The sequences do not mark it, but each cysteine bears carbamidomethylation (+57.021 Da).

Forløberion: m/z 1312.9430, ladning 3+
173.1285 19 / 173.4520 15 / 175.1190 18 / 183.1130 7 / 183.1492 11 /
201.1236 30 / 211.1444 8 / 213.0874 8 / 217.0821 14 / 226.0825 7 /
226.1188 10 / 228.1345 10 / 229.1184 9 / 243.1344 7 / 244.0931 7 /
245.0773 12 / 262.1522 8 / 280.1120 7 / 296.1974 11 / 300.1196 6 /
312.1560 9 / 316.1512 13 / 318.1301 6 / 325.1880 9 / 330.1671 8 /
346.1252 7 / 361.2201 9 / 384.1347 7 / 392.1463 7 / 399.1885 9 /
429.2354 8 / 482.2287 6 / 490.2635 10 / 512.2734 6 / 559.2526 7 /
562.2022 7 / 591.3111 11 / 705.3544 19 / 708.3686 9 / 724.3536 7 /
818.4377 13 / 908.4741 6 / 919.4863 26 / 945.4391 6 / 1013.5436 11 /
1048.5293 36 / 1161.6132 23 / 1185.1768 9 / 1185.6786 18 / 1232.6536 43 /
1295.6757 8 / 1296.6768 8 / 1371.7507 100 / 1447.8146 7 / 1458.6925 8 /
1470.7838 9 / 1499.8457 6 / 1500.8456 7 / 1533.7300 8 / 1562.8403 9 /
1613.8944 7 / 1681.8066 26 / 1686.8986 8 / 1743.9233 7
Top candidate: LSIDTTDEFYENENNFFDENKPIIETLNTEVSR (confidence 90%)
Mods: none
Molecular formula: C172H258N42O64
Precursor mass error: -3.9 ppm
Share of listed intensity explained: 64%
Measured neutral mass: 3935.807 Da
Marked peaks:
| m/z | ion |
|---|---|
| 175.12 | y(1) |
| 262.15 | y(2) |
| 361.22 | y(3) |
| 490.26 | y(4) |
| 591.31 | y(5) |
| 705.35 | y(6) |
| 818.44 | y(7) |
| 919.49 | y(8) |
| 1048.53 | y(9) |
| 1161.61 | y(10) |
| 1371.75 | y(12) |
| 1499.85 | y(13) |
| 1613.89 | y(14) |
| 201.12 | b(2) |
| 429.24 | b(4) |
| 183.11 | b(2)-H2O |
| 296.20 | b(3)-H2O |
| 512.27 | b(5)-H2O |
| 173.13 | a(2) |
| 183.15 | internal PI-CO |
| 211.14 | internal PI |
| 217.08 | internal DT |
| 226.08 | internal EN-H2O |
| 228.13 | internal LN |
| 229.12 | internal ID |
| 243.13 | internal IE |
| 244.09 | internal EN |
| 245.08 | internal DE |
| 300.12 | internal DTT-H2O |
| 312.16 | internal IDT-H2O |
| 316.15 | internal SID |
| 318.13 | internal DTT |
| 330.17 | internal IDT |
| 346.13 | internal TDE |
| 392.15 | internal DEF |
| 1500.85 | y(13) isotope |

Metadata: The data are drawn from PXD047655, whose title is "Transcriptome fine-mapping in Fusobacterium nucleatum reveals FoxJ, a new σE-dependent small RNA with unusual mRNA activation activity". Origin (species): Fusobacterium nucleatum subsp. nucleatum ATCC 23726. Experimental condition: strain: ATCC 23726; material: cells; genome: NZ_CP028109.1. Proteins were digested with trypsin. These are HCD spectra acquired on Orbitrap Fusion.